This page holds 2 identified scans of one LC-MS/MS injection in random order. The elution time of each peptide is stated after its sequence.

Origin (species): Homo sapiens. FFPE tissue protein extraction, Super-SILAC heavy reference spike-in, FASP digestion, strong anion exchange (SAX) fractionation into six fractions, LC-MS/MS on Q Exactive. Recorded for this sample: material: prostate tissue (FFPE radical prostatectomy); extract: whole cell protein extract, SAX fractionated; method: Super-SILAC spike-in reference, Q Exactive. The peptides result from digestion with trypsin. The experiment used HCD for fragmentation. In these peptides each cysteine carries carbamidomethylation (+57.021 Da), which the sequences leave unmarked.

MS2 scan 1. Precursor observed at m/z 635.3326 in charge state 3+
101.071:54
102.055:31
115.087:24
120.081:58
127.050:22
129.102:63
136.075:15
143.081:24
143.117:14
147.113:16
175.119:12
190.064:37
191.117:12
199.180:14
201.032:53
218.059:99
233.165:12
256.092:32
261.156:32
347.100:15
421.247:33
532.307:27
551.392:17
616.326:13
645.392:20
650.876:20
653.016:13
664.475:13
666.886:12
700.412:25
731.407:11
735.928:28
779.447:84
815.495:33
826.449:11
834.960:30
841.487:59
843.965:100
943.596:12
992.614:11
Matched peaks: 102.055 is Imm-E; 129.102 is y1-18; 147.113 is y1; 190.064 is a2; 218.059 is b2; 261.156 is y2; 347.100 is b3; 532.307 is y5; 616.326 is y17^3+; 645.392 is y6; 650.876 is y12^2+; 700.412 is y13^2+; 735.928 is y14^2+; 779.447 is y15^2+; 815.495 is y8; 834.960 is y16-18^2+; 843.965 is y16^2+; 943.596 is y9
Best match: GCESAVDELKGILGTLNK
Estimated confidence: very strong, 99%
RT (min): 189.7

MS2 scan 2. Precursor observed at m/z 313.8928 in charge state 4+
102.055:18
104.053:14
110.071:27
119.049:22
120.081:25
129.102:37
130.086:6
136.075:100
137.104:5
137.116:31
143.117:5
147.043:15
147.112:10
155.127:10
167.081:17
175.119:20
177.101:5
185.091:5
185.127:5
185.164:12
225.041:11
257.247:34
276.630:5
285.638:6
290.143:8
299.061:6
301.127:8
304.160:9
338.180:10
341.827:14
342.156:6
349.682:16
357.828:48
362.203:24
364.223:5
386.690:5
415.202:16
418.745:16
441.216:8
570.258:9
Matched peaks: 102.055 is Imm-E; 104.053 is Imm-M; 110.071 is Imm-H; 136.075 is Imm-Y; 175.119 is y1; 276.630 is y4-18^2+; 285.638 is y4^2+; 304.160 is y2; 349.682 is y5^2+; 415.202 is y6^2+; 441.216 is y3; 570.258 is y4
Best match: YEMMKEHER
Estimated confidence: very strong, 99%
RT (min): 47.4